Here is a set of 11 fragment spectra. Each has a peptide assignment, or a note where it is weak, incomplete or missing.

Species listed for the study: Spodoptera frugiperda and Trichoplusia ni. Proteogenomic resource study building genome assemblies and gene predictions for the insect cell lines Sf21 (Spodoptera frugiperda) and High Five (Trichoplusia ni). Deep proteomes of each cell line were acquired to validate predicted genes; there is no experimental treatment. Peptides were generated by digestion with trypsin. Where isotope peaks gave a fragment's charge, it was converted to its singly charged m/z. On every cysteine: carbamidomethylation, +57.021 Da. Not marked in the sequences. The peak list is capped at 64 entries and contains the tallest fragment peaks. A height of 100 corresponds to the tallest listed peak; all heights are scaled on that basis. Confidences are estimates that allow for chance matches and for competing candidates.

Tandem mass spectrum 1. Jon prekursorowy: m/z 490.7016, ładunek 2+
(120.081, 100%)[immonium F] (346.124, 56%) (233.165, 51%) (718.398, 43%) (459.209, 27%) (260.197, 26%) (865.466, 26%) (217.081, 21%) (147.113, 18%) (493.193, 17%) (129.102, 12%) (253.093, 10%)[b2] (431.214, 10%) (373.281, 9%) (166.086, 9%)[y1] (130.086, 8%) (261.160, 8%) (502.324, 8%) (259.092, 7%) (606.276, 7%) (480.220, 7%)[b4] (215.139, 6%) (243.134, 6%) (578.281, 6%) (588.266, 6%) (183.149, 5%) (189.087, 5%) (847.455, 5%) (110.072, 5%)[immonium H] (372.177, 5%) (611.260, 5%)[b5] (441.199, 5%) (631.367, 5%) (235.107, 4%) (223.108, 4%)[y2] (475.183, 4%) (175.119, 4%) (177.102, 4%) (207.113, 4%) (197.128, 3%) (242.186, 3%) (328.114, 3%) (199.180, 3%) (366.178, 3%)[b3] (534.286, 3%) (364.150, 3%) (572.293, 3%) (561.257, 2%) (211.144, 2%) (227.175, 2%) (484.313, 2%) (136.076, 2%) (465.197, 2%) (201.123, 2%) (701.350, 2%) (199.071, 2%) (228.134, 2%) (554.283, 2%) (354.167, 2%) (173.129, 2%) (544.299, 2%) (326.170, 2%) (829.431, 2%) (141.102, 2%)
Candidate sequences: {"DHINMM[Oxidation]GF": 0.80}

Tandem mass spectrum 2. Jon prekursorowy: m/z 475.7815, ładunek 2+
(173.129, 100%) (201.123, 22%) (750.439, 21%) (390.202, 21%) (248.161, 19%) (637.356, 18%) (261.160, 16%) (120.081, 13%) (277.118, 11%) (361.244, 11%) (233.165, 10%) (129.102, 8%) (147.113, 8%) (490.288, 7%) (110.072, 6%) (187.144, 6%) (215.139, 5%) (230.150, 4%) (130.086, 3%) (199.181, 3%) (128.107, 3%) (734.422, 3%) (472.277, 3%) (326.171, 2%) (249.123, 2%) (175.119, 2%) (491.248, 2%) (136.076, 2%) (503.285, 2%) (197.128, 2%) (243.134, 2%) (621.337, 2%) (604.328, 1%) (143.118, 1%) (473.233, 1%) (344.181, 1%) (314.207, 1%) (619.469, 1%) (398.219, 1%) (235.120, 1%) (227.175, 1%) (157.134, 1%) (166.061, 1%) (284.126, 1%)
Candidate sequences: no confident match

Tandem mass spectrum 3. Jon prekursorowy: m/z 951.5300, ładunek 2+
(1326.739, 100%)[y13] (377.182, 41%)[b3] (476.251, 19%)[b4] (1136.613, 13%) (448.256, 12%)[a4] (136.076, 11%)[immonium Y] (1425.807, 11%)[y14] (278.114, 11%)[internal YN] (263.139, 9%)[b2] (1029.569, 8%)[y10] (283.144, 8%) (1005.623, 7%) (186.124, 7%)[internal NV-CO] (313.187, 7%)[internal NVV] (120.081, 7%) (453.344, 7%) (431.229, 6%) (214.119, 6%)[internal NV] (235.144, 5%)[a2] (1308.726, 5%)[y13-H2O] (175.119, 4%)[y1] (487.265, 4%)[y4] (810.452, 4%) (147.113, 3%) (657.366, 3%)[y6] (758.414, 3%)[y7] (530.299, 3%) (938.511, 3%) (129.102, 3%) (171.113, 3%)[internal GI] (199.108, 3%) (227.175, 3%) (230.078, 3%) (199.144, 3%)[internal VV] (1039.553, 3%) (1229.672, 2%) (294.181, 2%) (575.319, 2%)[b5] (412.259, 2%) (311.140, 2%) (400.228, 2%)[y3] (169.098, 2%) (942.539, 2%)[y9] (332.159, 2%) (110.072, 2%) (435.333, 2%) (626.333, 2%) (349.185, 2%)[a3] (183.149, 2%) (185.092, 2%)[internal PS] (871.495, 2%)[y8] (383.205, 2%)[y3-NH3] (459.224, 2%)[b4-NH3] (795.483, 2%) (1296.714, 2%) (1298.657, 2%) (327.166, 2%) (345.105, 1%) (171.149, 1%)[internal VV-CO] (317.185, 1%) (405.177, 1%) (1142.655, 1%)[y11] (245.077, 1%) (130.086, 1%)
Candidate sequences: {"VYNVVPSISAITGISPQR isolated at M+1": 0.99}
PTMs: none; Matched intensity: 73%; Residues the ladder does not order: V1-Y2, P6-S7, G13-I14, P16-Q17

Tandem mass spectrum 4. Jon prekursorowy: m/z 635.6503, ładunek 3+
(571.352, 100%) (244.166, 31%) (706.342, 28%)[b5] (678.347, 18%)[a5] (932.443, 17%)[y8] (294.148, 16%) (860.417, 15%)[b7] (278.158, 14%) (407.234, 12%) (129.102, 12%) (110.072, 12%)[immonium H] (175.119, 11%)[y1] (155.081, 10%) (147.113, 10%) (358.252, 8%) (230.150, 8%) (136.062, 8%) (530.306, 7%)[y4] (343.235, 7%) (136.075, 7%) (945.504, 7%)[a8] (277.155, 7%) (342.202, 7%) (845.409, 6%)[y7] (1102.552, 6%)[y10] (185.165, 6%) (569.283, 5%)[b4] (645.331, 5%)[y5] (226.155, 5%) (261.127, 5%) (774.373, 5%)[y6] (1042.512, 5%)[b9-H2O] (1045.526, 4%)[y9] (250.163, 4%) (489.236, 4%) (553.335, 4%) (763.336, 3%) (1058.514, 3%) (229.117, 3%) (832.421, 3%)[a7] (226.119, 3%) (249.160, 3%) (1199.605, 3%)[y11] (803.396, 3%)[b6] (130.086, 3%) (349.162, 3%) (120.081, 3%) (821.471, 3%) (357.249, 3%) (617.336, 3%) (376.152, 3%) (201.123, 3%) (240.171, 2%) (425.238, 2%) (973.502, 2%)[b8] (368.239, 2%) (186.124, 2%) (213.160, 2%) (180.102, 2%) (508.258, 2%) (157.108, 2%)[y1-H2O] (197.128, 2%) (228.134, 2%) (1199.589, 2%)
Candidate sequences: {"RPPW[Dioxidation]HPGISAEDQLNR": 0.85}
PTMs: dioxidation on W4; Matched intensity: 32%; Taxon: Spodoptera frugiperda; Residues the ladder does not order: R1-W4, Q13-N15

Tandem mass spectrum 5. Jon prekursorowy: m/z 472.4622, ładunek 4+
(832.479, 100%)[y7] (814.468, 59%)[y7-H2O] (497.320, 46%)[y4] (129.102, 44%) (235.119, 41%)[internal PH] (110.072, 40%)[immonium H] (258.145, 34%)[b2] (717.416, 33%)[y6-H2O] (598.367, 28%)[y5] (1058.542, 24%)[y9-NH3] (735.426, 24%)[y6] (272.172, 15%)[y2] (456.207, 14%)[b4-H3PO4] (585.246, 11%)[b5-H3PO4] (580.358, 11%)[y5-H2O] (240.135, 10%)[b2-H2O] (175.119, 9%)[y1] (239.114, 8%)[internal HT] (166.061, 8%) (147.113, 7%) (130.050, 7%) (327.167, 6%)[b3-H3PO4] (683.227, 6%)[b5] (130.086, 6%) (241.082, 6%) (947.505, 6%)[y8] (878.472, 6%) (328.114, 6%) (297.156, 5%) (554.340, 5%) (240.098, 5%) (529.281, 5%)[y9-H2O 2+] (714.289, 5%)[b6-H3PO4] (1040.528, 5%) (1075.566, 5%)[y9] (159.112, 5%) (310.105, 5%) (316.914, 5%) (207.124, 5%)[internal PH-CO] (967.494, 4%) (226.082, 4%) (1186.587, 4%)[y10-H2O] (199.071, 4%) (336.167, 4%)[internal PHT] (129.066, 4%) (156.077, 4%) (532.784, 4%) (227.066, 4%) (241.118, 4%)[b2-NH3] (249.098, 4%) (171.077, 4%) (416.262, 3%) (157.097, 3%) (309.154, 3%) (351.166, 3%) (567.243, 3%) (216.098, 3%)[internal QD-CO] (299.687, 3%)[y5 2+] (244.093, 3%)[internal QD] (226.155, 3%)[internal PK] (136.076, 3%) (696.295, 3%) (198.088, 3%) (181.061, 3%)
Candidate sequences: {"KES[Phospho]EEEQDPHTPKPR": 0.99}
PTMs: phosphorylation on S3; Matched intensity: 75%; Residues the ladder does not order: K1-E2, S3-E5, P12-K13

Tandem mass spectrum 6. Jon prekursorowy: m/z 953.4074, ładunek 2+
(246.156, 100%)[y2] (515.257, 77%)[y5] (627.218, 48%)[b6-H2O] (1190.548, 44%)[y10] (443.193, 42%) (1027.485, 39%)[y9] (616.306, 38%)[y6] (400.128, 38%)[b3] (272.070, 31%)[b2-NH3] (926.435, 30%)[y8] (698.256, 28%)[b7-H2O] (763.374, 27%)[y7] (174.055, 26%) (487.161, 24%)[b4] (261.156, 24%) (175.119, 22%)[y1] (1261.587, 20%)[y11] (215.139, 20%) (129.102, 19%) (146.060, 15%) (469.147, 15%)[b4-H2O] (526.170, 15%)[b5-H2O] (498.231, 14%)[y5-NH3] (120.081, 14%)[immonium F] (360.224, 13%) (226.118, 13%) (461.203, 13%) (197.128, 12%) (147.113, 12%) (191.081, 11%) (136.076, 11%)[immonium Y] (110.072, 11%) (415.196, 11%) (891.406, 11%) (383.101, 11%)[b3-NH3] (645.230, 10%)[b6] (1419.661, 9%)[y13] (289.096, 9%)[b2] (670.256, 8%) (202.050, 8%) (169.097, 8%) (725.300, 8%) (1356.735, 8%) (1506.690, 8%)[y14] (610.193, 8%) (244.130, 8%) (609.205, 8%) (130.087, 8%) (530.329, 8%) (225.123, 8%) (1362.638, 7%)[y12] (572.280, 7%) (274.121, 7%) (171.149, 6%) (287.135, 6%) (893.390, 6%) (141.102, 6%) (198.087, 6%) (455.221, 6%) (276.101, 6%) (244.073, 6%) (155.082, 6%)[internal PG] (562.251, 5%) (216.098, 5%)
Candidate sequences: {"CQQ[Ammonia-loss]SGTAYTYFTPGDAR": 0.65, "CQ[Ammonia-loss]QSGTAYTYFTPGDAR": 0.10}

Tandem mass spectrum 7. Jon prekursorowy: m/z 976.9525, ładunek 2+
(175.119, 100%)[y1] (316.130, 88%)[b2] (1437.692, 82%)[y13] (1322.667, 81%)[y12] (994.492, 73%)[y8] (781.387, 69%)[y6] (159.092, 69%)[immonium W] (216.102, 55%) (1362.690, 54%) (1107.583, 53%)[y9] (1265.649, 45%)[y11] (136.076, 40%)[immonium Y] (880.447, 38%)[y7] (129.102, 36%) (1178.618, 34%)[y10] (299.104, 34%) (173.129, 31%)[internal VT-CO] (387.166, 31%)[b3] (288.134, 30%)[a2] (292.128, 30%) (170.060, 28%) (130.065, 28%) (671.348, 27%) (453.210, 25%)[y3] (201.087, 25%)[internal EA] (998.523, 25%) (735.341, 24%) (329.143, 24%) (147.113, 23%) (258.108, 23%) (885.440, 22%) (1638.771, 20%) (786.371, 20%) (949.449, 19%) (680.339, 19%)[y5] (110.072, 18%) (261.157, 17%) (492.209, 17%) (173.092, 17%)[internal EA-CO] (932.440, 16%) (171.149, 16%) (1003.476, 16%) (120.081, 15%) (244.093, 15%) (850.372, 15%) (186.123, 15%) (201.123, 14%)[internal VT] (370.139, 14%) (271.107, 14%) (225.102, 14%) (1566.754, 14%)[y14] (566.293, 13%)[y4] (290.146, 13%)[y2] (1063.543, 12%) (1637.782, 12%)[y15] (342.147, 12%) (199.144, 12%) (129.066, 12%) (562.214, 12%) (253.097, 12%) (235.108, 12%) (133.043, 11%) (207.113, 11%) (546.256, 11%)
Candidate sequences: {"WEAEN[Deamidated]GSALNVTNIYDR": 0.99}
PTMs: deamidation on N5; Matched intensity: 56%; Residues the ladder does not order: W1-E2

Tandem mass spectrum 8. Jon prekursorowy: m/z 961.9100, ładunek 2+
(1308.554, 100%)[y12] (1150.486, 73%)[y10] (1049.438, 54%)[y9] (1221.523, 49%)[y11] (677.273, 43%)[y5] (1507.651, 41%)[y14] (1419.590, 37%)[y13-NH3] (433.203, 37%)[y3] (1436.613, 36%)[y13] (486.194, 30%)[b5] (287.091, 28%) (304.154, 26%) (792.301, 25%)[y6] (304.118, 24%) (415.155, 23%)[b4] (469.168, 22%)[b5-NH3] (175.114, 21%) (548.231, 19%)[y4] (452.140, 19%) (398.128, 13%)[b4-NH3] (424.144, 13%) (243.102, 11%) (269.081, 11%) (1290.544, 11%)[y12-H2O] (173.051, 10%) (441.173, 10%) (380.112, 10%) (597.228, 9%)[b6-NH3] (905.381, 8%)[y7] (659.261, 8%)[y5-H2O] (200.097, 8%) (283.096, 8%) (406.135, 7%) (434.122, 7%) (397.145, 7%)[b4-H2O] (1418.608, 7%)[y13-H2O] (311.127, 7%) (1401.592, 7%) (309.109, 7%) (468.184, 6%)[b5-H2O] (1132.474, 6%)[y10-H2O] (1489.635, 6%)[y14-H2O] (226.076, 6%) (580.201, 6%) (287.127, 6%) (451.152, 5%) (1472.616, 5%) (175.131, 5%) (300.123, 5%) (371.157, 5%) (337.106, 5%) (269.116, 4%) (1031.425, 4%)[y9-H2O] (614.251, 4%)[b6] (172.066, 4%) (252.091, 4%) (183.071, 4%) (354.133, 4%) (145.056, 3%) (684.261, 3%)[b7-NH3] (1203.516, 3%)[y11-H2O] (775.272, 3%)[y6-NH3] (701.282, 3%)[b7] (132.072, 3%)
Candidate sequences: {"DGNQAQSATSGLDEDEER isolated at M+1": 0.99}
PTMs: none; Matched intensity: 69%; Residues the ladder does not order: D1-Q4, S10-G11, E16-R18

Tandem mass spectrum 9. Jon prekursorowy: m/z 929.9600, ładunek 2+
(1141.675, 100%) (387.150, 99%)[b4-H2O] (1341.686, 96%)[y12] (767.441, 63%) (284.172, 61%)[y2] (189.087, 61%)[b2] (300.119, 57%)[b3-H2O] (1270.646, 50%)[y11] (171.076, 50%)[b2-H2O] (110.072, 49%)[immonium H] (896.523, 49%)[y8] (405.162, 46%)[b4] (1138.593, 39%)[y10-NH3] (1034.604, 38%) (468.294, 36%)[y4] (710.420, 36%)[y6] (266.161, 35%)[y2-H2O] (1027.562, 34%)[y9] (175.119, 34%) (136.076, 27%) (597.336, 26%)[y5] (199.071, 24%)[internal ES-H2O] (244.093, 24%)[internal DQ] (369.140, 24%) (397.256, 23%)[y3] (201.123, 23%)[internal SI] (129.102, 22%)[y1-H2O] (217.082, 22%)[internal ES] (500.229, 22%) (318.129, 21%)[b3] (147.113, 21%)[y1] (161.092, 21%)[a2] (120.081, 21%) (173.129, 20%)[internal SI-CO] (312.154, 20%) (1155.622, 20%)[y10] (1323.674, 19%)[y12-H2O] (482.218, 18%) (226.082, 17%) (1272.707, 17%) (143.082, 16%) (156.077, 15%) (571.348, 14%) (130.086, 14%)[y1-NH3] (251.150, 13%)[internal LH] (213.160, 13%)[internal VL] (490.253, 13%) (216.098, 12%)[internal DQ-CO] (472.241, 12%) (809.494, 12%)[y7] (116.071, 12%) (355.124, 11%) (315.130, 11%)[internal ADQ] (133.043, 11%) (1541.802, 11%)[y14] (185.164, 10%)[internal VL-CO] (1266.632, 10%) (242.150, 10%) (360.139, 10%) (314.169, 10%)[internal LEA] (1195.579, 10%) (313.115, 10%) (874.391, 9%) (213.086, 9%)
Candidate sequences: {"STESIADQMSVLEALHK": 0.99}
PTMs: none; Matched intensity: 68%; Residues the ladder does not order: S1-T2

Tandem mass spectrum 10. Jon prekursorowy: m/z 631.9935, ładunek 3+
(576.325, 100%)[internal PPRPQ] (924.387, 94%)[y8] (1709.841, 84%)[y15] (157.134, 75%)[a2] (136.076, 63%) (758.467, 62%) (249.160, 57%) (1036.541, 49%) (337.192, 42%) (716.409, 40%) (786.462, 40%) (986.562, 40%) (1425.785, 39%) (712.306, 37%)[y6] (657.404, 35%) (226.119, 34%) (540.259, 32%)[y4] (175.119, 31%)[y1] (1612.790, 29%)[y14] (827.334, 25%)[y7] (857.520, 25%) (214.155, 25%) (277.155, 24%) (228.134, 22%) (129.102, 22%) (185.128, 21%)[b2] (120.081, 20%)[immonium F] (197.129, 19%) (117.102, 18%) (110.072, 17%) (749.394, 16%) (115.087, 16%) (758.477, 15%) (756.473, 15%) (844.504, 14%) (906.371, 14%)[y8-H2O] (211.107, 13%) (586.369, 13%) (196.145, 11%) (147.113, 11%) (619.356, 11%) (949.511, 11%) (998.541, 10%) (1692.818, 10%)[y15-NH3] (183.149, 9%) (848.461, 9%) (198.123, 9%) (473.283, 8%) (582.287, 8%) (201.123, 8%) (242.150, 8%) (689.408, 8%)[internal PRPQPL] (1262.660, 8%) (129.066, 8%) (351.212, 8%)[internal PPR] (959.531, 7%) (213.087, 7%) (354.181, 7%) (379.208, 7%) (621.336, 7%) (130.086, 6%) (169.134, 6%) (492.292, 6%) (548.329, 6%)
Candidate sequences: {"ALPPRPQPLPN[Deamidated]GDMFSR": 0.90}
PTMs: deamidation on N11; Matched intensity: 38%; Taxon: Spodoptera frugiperda; Residues the ladder does not order: A1-L2, P4-L9, G12-D13, M14-S16

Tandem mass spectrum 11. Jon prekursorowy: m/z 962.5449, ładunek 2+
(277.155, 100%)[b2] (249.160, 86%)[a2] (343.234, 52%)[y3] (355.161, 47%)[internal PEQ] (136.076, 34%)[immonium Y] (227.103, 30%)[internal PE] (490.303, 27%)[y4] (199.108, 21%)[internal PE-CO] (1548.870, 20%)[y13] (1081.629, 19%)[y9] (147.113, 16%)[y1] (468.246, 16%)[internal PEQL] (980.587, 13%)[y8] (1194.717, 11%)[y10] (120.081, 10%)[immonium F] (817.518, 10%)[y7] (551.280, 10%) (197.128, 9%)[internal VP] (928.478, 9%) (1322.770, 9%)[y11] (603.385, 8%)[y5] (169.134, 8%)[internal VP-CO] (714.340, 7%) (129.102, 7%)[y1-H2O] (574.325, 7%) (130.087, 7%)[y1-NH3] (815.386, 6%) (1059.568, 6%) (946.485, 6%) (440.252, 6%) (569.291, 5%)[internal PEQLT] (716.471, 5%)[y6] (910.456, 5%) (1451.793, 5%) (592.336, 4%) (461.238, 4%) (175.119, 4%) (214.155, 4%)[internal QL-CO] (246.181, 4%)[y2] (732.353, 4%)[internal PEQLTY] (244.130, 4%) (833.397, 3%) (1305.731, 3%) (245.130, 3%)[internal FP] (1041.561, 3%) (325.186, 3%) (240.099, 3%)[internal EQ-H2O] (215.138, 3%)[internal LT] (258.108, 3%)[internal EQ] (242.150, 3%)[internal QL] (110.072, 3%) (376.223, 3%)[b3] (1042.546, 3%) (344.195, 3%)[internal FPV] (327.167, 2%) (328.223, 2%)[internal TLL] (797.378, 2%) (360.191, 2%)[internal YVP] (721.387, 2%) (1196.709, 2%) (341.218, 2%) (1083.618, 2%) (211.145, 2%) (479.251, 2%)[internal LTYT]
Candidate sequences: {"IYVPEQLTYTLLFPVK": 0.99}
PTMs: none; Matched intensity: 84%; Residues the ladder does not order: I1-Y2, P4-E5